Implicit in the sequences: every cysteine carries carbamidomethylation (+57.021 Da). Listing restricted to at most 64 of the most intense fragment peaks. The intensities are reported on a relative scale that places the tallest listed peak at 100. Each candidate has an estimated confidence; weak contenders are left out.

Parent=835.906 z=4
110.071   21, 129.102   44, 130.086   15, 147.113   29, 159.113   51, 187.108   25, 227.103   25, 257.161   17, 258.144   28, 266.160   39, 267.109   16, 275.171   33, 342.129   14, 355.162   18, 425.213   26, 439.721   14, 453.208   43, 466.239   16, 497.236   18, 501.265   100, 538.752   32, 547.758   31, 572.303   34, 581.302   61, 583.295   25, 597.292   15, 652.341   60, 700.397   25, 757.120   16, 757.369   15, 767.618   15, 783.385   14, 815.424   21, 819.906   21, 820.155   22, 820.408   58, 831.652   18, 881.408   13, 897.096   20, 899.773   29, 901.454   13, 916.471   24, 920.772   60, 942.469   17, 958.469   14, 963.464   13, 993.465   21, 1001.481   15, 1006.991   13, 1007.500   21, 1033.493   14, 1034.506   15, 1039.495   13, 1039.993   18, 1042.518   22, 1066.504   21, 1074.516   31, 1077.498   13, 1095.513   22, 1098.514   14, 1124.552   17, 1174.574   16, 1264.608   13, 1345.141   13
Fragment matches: y1 +K = 147.113, y2 +Q = 275.171, y4 +PE = 501.265, y5 +A = 572.303, y6 +K = 700.397, y7 +D = 815.424, y8 +T = 916.471, y18^2+ = 1074.516, y20^2+ +TV = 1174.574, y20^3+ = 783.385, y23^2+ +PED = 1345.141, y23^3+ = 897.096, y24^3+ +A = 920.772, y25^3+ +K = 963.464, y26^4+ +H = 757.120, b2 +SV = 187.108, b4 +EH = 453.208, b5 +K = 581.302, b6 +A = 652.341, b8^2+ +PE = 439.721, b9 +D = 993.465, b9^2+ = 497.236, b10^2+ +T = 547.758, b11^2+ +V = 597.292, b12 +A = 1264.608, y1-H2O = 129.102, y1-NH3 = 130.086, y2-H2O = 257.161, y2-NH3 = 258.144, y18-CH4SO^2+ = 1042.518, b10-H2O^2+ = 538.752, a2 = 159.113, a4 = 425.213, precursor-CH4SO^4+ = 819.906, precursor-NH3^4+ = 831.652, internal-PE = 227.103, internal-HK = 266.160, internal-EH = 267.109, internal-PED = 342.129, internal-PEQ = 355.162, internal-EHKA = 466.239, H immonium = 110.071, y26^4+ iso1 = 757.369, precursor-CH4SO^4+ iso1 = 820.155, precursor-CH4SO^4+ iso2 = 820.408
Match: SVEHKAPEDTVAEM[Oxidation]KDRDLEQTDKAPEQK
Confidence in the match: high, 99%
Calculated monoisotopic mass: 3339.5889 Da; Bond coverage: 17 of 28; Species: Homo sapiens; Neutral mass: 3339.595 Da; Order taken from the database: S1-V2, P7-E8, E13-Q21, P26-E27

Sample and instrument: The origin of the sample is Homo sapiens. Sample conditions: clinical group: histologically normal; time: adult; material: frontal cortex; extract: basic reversed-phase peptide fractionation; method: basic reversed-phase fractionation, LTQ Orbitrap Elite; fraction: 06. Proteolysis: trypsin. Precursor fragmentation: HCD.